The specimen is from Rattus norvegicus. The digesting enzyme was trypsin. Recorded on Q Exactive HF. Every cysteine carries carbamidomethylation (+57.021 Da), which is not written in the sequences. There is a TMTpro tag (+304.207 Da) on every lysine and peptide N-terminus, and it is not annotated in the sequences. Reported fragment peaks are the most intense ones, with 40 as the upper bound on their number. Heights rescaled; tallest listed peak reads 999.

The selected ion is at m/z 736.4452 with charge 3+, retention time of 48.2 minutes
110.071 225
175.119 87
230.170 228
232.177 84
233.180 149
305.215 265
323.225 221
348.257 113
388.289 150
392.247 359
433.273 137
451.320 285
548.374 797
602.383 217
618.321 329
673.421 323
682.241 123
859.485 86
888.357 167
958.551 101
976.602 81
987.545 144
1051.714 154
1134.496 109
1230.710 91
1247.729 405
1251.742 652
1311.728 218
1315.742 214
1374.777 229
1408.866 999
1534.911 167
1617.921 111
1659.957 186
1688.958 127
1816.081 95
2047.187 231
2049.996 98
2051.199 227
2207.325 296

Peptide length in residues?
It contains 13 residues.

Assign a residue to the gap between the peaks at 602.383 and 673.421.
The two peaks differ by 71.038; this matches alanine (A), residue mass 71.037.

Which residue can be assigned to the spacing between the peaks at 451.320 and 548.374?
Between the peaks lies a gap of 97.054, matching proline (P), for which the residue mass is 97.053.

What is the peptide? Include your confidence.
1. SPLAPAAEDAKPK, probability 0.99

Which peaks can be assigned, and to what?
548.374: y2, 392.247: b1, 673.421: b4, 2207.325: p, 451.320: y1, 305.215: whole tag, 602.383: b3, 1659.957: b11, 1534.911: y9, 1051.714: y4, 1816.081: y12

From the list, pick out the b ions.
b1, b3, b4 and b11.

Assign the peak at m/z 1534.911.
What appears at m/z 1534.911 is y9, namely the last 9 residues (PAAEDAKPK), charge 1+.

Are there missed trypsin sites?
The peptide contains none.

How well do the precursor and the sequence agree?
Compared with the calculated m/z (736.4454), the error amounts to -0.2 ppm.